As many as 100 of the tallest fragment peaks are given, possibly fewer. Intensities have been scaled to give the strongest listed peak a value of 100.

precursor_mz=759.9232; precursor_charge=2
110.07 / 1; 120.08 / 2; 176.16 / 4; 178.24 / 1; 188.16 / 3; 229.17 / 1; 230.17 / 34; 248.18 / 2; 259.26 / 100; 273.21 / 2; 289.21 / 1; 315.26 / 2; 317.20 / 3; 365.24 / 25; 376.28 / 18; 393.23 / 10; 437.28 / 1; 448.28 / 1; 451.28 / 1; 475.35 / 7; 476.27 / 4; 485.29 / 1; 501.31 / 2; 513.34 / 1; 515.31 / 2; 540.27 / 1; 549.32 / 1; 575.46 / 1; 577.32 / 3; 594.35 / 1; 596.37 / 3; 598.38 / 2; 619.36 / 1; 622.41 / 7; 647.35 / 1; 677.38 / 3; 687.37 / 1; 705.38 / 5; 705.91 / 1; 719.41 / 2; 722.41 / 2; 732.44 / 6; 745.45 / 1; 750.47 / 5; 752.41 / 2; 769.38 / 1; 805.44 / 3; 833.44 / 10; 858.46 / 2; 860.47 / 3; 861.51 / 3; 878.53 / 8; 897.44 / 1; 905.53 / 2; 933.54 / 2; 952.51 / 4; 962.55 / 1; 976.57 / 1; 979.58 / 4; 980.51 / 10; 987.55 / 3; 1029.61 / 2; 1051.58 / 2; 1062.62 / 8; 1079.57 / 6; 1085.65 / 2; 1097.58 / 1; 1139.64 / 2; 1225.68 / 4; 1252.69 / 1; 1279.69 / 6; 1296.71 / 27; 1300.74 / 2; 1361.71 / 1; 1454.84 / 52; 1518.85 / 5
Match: (tmt)-YM(ox)TQQFVK(tmt) (very high)
Mods: a TMT 6/10/11-plex tag on the N-terminus, oxidation on M2 and a TMT 6/10/11-plex tag on K8 | Theoretical neutral mass: 1517.8318 Da | Precursor mass error: +0.0 ppm | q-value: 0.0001 | Protein match: Uncharacterized protein YqzE (yqzE, O32020) | Precursor neutral mass: 1517.832 Da | Order taken from the database: none
Fragment assignments: 120.08 imm(F); 230.17 intact tag; 365.24 a1; 376.28 y1; 393.23 b1; 475.35 y2; 476.27 b2-64; 540.27 b2; 577.32 b3-64; 622.41 y3; 705.38 b4-64; 750.47 y4; 769.38 b4; 833.44 b5-64; 861.51 y5-17; 878.53 y5; 897.44 b5; 962.55 y6-17; 979.58 y6; 980.51 b6-64; 1062.62 y7-64; 1079.57 b7-64; 1518.85 prec

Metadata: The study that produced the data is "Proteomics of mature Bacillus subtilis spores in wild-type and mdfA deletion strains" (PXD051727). The sample was taken from Bacillus subtilis PY79. Conditions of this sample: strain: PY79; material: mature spores; extract: high pH reversed-phase peptide fraction; fraction: 5. Protein cleavage by trypsin. Instrument | Orbitrap Fusion.